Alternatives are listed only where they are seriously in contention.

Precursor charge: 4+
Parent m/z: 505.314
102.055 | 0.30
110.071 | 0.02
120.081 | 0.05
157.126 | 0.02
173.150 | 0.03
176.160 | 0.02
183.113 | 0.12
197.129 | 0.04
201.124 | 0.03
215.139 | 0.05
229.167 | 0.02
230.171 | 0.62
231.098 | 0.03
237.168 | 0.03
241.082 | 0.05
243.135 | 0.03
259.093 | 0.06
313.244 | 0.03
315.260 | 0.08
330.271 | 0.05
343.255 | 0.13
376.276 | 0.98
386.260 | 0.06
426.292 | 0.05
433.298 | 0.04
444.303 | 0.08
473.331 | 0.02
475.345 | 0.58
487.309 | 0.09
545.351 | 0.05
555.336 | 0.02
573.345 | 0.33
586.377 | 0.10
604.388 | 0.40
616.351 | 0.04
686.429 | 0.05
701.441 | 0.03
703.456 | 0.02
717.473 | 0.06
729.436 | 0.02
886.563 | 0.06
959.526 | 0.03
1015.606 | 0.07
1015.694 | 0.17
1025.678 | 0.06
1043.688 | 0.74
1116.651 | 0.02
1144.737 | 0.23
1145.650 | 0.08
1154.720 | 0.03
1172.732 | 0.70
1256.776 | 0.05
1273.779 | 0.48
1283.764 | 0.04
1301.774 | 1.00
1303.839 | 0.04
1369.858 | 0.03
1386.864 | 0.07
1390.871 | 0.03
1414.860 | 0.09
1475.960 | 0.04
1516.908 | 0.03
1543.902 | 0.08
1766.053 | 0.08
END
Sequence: [+229.1629]-ITELK[+229.1629]EEIEVK[+229.1629] - near certain, 99%
Modifications: a TMT 6/10/11-plex tag on the N-terminus, a TMT 6/10/11-plex tag on K5 and a TMT 6/10/11-plex tag on K11
Formula: C83[13C]12H163N16[15N]3O27
Theoretical neutral mass: 2017.2279 Da
Explained intensity: 87%
Bonds covered: 10 of 10
From protein: Prefoldin subunit 4 (PFDN4, Q9NQP4)
Organism: Homo sapiens
Neutral mass: 2017.227 Da
Order not shown by the fragments: none
Peak assignments: 376.276: y1, 475.345: y2, 604.388: y3, 717.473: y4, 343.255: b1, 444.303: b2, 573.345: b3, 686.429: b4, 1043.688: b5, 1172.732: b6, 1301.774: b7, 1414.860: b8, 1543.902: b9, 586.377: y3-H2O, 426.292: b2-H2O, 555.336: b3-H2O, 1025.678: b5-H2O, 1154.720: b6-H2O, 1283.764: b7-H2O, 315.260: a1, 545.351: a3, 1015.694: a5, 1144.737: a6, 1273.779: a7, 1386.864: a8, 215.139: int(EL-CO), 231.098: int(TE), 241.082: int(EE-H2O), 243.135: int(EL), 259.093: int(EE), 487.309: int(K[+229.1629]E), 616.351: int(K[+229.1629]EE), 701.441: int(TELK[+229.1629]), 729.436: int(ELK[+229.1629]E), 102.055: imm. E, 230.171: tag ion

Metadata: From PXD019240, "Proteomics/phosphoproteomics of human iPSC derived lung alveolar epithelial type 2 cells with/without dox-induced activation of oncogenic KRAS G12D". Taxon: Homo sapiens. Conditions of this sample: strain: iPSC line with NKX2-1 GFP and SFTPC tdTomato reporters; material: iPSC-derived alveolar epithelial type 2 cells; genotype: doxycycline-inducible KRAS G12D in AAVS1; extract: whole proteome; tmt mix: doxycycline vs vehicle. The proteins had been digested by trypsin. What were the spectra measured on? Q Exactive HF-X. The software merged each recognised isotope cluster into one peak at charge 1.